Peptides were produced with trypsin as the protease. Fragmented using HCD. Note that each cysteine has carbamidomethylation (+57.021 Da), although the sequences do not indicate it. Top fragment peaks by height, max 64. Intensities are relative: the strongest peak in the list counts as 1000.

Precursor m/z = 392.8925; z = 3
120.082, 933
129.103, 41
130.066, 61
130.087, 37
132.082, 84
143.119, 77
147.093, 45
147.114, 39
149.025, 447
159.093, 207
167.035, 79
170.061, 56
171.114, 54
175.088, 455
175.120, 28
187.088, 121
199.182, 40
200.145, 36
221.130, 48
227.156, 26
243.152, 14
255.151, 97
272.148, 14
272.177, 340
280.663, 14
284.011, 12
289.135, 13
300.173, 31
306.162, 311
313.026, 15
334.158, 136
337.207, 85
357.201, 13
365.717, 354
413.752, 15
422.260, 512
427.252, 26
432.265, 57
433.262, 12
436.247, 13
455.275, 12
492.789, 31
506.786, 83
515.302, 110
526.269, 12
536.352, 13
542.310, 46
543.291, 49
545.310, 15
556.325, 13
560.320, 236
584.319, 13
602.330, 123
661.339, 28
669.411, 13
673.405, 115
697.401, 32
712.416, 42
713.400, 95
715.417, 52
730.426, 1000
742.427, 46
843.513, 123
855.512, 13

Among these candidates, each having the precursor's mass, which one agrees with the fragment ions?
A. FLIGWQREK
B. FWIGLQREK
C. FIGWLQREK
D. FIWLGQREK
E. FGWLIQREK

The answer is B. Ion matches (b and y): 4 for A, 11 for B, 6 for C, 6 for D and 6 for E.

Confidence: near certain, 99%
Interpreted peaks: 120.08 (immonium F); 129.10 (y1-H2O+); 130.09 (y1-NH3+); 143.12 (internal IG-CO); 147.11 (y1+); 159.09 (immonium W); 171.11 (internal IG); 272.15 (y4-NH3++); 272.18 (internal WI-CO); 280.66 (y4++); 300.17 (internal WI); 306.16 (a2+); 334.16 (b2+); 337.21 (y5++); 357.20 (y6-NH3++); 365.72 (y6++); 422.26 (y7++); 455.28 (internal GLQR); 506.79 (y8-NH3++); 515.30 (y8++); 542.31 (y4-H2O+); 543.29 (y4-NH3+); 560.32 (y4+); 673.41 (y5+); 712.42 (y6-H2O+); 713.40 (y6-NH3+); 730.43 (y6+); 843.51 (y7+)